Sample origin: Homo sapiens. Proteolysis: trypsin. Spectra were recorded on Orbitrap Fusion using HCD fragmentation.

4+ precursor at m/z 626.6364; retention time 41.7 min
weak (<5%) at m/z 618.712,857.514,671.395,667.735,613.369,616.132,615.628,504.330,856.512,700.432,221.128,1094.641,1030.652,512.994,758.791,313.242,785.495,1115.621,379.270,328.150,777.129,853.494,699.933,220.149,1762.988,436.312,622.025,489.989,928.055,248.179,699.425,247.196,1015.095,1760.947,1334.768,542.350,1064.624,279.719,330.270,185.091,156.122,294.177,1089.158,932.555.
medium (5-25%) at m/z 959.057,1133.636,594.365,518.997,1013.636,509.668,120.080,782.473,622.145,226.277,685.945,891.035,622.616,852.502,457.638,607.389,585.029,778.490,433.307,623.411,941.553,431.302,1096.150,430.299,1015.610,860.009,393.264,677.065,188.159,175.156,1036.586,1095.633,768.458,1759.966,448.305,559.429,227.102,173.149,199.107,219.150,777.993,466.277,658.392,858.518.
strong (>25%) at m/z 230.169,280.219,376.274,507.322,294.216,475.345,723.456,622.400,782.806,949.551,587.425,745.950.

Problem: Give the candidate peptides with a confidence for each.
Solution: (tmt)-K(tmt)PTLDK(tmt)PSPETFVK(tmt) (prob. 0.99)

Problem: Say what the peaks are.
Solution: imm F = 120.080; int(PS) = 185.091; int(PT) = 199.107; int(PE) = 227.102; intact tag = 230.169; b1(2+) = 294.216; int(PET) = 328.150; y1 = 376.274; b3(2+) = 393.264; b6(3+) = 457.638; y6-H2O(2+) = 466.277; y2 = 475.345; b7(3+) = 489.989; b5(2+) = 507.322; b8(3+) = 518.997; int(K(tmt)PS) = 542.350; a1 = 559.429; b1 = 587.425; b10(3+) = 594.365; y3 = 622.400; b12(3+) = 677.065; b6(2+) = 685.945; y4 = 723.456; y9(2+) = 745.950; b8(2+) = 777.993; b8(2+) M+1 = 778.490; y5 = 852.502; y11(2+) = 860.009; b10(2+) = 891.035; b11-H2O(2+) = 932.555; b11(2+) = 941.553; y6 = 949.551; y13(2+) = 959.057; b5 = 1013.636; b12(2+) = 1015.095; y7 = 1036.586; b13(2+) = 1064.624; y8-H2O = 1115.621; y8 = 1133.636